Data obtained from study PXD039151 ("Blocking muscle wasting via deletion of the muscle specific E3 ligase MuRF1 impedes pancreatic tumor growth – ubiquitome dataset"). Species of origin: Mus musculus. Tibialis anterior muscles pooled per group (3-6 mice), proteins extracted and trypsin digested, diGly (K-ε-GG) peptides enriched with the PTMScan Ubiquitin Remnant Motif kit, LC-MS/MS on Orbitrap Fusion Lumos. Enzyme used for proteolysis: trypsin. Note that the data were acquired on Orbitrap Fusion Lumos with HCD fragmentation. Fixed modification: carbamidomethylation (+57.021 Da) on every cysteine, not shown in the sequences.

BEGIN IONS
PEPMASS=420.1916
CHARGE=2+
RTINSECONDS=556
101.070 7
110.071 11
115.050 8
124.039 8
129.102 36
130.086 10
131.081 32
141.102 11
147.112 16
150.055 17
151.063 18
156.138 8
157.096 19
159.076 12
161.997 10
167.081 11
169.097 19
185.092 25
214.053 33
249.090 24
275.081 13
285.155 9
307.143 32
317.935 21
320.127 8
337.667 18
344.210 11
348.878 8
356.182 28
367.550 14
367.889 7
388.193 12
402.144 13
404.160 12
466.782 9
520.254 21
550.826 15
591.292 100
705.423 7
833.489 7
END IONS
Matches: {"TM(ox)AVNCK": "98%"}
Mods: oxidation on M2
Share of listed intensity explained: 44%
Bonds covered: 4 of 6
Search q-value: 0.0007
Protein: Titin (Ttn, A2ASS6)
Residues: 27661-27667
Species: Mus musculus
Precursor neutral mass: 838.369 Da
Residues the ladder does not order: T1-M2, V4-N5
Annotation: 129.10: y1-H2O, 130.09: y1-NH3, 147.11: y1, 185.09: b2-CH4SO, 249.09: b2, 285.16: internal AVN, 307.14: y2, 320.13: b3, 388.19: prec-CH4SO^2+, 404.16: y3-NH3, 520.25: y4, 591.29: y5